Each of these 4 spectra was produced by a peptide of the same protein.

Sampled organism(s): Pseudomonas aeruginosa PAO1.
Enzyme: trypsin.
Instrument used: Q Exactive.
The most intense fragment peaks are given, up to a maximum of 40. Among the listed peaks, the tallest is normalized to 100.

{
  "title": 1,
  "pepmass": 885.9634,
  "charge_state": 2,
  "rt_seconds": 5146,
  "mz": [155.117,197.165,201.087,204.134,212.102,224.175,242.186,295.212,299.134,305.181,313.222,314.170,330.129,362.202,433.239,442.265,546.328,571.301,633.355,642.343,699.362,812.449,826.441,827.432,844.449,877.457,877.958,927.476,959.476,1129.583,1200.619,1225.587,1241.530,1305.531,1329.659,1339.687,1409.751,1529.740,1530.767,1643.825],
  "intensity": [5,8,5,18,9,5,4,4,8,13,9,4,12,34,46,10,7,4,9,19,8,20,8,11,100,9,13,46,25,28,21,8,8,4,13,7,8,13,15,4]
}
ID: KLAEEAGIDPNSIAGTGK, secure
Annotation: y9 = 844.449 | y5 = 433.239 | b9 = 927.476 | y4 = 362.202 | y12 = 1129.583 | y10 = 959.476 | y13 = 1200.619 | b8 = 812.449 | b6 = 642.343 | y2 = 204.134 | y3 = 305.181 | y16 = 1529.740 | y14 = 1329.659 | prec-NH3++ isotope = 877.958 | int AEE = 330.129 | b4 = 442.265 | b3 = 313.222 | y7 = 633.355 | int PN = 212.102 | prec-NH3++ = 877.457 | int PNS = 299.134 | y9-H2O = 826.441 | b7 = 699.362 | y6 = 546.328 | b2-H2O = 224.175 | int AE = 201.087 | int LAE = 314.170 | b2 = 242.186 | b3-H2O = 295.212 | b5 = 571.301

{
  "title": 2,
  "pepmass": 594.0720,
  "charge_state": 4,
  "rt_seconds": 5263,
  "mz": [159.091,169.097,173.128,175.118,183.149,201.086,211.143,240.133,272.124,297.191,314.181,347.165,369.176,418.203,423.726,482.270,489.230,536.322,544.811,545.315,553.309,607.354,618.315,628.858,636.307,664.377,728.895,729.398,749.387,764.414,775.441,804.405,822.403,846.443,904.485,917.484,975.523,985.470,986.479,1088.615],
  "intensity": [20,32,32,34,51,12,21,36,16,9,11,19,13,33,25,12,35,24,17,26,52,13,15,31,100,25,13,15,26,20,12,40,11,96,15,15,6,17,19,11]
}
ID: KNAPAAPAKPAAPAAEAPIFAAGDR, secure
Annotation: y6 = 636.307 | y8 = 846.443 | b6 = 553.309 | int PI-CO = 183.149 | int APA = 240.133 | y1 = 175.118 | y4 = 418.203 | int AP = 169.097 | b14++ = 628.858 | y7 = 749.387 | b15++ = 664.377 | y8++ = 423.726 | int PI = 211.143 | b17++ = 764.414 | y3 = 347.165 | b12++ = 544.811 | int AAE = 272.124 | y9 = 917.484 | b16++ isotope = 729.398 | b16++ = 728.895 | int PAAE = 369.176 | int AE = 201.086 | b5 = 482.270 | b3 = 314.181 | b12 = 1088.615 | int PAK = 297.191

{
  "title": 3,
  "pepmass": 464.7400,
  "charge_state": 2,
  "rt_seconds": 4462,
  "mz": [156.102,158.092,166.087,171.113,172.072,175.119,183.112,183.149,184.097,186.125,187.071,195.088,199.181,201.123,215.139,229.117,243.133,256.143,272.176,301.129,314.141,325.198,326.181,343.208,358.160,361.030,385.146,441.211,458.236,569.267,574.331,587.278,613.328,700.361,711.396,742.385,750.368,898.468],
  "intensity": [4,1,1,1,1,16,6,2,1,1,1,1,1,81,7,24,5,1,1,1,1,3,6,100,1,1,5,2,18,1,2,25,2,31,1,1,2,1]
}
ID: DLLEDPAR, secure
Annotation: y3 = 343.208 | a2 = 201.123 | y6 = 700.361 | y5 = 587.278 | b2 = 229.117 | y4 = 458.236 | y1 = 175.119 | int LE-CO = 215.139 | y3-NH3 = 326.181 | int LE = 243.133 | y3-H2O = 325.198 | y4-NH3 = 441.211 | y5-H2O = 569.267 | int LED = 358.160 | y1-NH3 = 158.092

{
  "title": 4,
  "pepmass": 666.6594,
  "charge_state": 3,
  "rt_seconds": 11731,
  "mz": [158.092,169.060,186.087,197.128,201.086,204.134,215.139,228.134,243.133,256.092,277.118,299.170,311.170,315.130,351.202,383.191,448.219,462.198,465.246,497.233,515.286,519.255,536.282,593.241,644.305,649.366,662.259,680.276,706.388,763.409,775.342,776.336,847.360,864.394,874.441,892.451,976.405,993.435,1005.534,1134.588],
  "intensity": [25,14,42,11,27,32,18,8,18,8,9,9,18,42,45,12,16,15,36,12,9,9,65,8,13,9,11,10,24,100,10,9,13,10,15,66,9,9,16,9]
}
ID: NAEFMSLAEIEGGIANFGK, secure
Annotation: y8 = 763.409 | y9 = 892.451 | y5 = 536.282 | y3 = 351.202 | b2 = 186.087 | b3 = 315.130 | y4 = 465.246 | y2 = 204.134 | int AE = 201.086 | a2 = 158.092 | y7 = 706.388 | int EI-CO = 215.139 | int EI = 243.133 | y4-NH3 = 448.219 | y10 = 1005.534 | b4 = 462.198 | y9-H2O = 874.441 | b2-NH3 = 169.060 | b8-NH3 = 847.360 | b6-H2O = 662.259 | b8 = 864.394 | b7-H2O = 775.342 | b6 = 680.276 | b9-NH3 = 976.405 | y11 = 1134.588 | int IAN = 299.170 | y5-NH3 = 519.255 | y6 = 649.366 | b9 = 993.435 | int EF = 277.118 | int GGI = 228.134 | b5 = 593.241

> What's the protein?
Dihydrolipoyllysine-residue succinyltransferase component of 2-oxoglutarate dehydrogenase complex (sucB, Q9I3D2).

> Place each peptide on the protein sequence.
KLAEEAGIDPNSIAGTGK (119-136), KNAPAAPAKPAAPAAEAPIFAAGDR (153-177), NAEFMSLAEIEGGIANFGK (290-308), DLLEDPAR (397-404).

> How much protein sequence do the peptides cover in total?
They cover 70 of 409 residues (17%).